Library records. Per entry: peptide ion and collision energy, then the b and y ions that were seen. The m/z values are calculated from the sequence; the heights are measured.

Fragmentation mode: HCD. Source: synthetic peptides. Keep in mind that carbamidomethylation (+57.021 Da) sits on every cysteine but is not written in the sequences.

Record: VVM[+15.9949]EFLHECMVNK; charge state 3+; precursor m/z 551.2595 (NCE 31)
147.1128	42	y1
199.1441	55	b2
261.1557	62	y2
360.2242	17	y3
589.2783	20	y9++
651.2953	31	y5
653.7996	35	y10++
727.3173	100	y11++
776.8515	31	y12++
780.3379	24	y6
917.3968	40	y7
1030.4808	24	y8
1177.5493	19	y9

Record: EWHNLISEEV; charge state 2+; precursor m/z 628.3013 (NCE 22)
118.0863	26	y1
247.1288	35	y2
376.1714	8	y3
397.2032	2	b6++
440.7192	3	b7++
453.1881	5	b3
463.2035	37	y4
505.2405	18	b8++
567.2310	4	b4
569.7618	63	b9++
576.2875	7	y5
680.3151	26	b5
689.3716	1	y6
793.3992	100	b6
880.4312	23	b7
940.4734	1	y8
1009.4738	52	b8
1138.5164	47	b9

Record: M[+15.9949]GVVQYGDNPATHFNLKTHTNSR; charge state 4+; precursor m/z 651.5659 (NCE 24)
175.1190	4	y1
205.0641	16	b2
304.1326	72	b3
358.1777	5	y6++
403.2010	16	b4
531.2595	10	b5
541.9498	13	y14+++
579.9642	16	y15+++
614.3005	5	y5
618.3065	6	y16+++
637.3137	33	y17+++
677.8524	4	y11++
691.6681	78	y18+++
715.3482	6	y6
734.3542	42	y19+++
763.8948	6	y13++
767.3771	100	y20+++
800.3999	11	y21+++
812.4211	20	y14++
819.4070	7	y22+++
869.4426	16	y15++
926.9561	5	y16++
955.4668	20	y17++
980.4142	6	b9
1036.9985	37	y18++

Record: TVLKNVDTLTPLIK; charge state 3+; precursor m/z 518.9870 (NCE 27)
147.1128	8	y1
187.1441	5	y3++
201.1234	53	b2
235.6705	4	y4++
260.1969	7	y2
286.1943	4	y5++
314.2074	6	b3
342.7364	2	y6++
373.2809	2	y3
385.7240	8	b7++
393.2602	2	y7++
436.2478	8	b8++
470.3337	38	y4
543.3137	4	b10++
556.3453	4	b5
571.3813	43	y5
621.3768	15	y11++
655.4138	3	b6
677.9188	100	y12++
684.4655	20	y6
727.4531	6	y13++
770.4407	11	b7
785.5131	23	y7
871.4883	15	b8
900.5400	11	y8
984.5724	2	b9
999.6085	3	y9
1113.6514	9	y10

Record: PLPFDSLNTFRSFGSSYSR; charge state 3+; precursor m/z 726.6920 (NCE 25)
175.1190	1	y1
211.1441	12	b2
308.1969	1	b3
597.2885	1	y10++
599.2784	1	y5
647.8124	1	y11++
656.2998	1	y6
704.8339	3	y12++
761.3759	1	y13++
761.8881	1	b13++
804.8919	7	y14++
862.4053	10	y15++
935.9396	9	y16++
984.4659	100	y17++
1041.0079	4	y18++

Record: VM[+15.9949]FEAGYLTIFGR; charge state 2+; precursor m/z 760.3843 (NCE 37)
175.1190	19	y1
232.1404	15	y2
247.1111	83	b2
379.2088	30	y3
394.1795	18	b3
492.2929	16	y4
523.2221	4	b4
593.3406	27	y5
651.2807	3	b6
706.4246	32	y6
869.4880	17	y7
926.5094	78	y8
997.5466	91	y9
1126.5891	46	y10
1273.6576	100	y11

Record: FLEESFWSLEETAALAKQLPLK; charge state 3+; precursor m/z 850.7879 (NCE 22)
147.1128	1	y1
260.1969	1	y2
261.1598	58	b2
357.2496	8	y3
390.2024	21	b3
399.2658	1	y7++
455.8078	1	y8++
470.3337	2	y4
491.3264	1	y9++
519.2449	14	b4
526.8450	1	y10++
577.3688	1	y11++
598.3923	1	y5
606.2770	10	b5
641.8901	2	y12++
706.4114	7	y13++
726.4872	3	y6
753.3454	6	b6
762.9534	12	y14++
797.5244	4	y7
806.4694	49	y15++
899.5091	63	y16++
910.6084	2	y8
939.4247	4	b7
973.0433	33	y17++
981.6455	2	y9
1016.5593	46	y18++
1026.4567	1	b8
1052.6826	1	y10
1081.0806	40	y19++
1097.5570	1	b19++
1145.6019	90	y20++
1146.0834	100	b20++
1153.7303	1	y11
1202.1439	5	y21++
1202.6254	6	b21++
1282.7729	1	y12
1411.8156	1	y13
1524.8995	1	y14
1611.9316	1	y15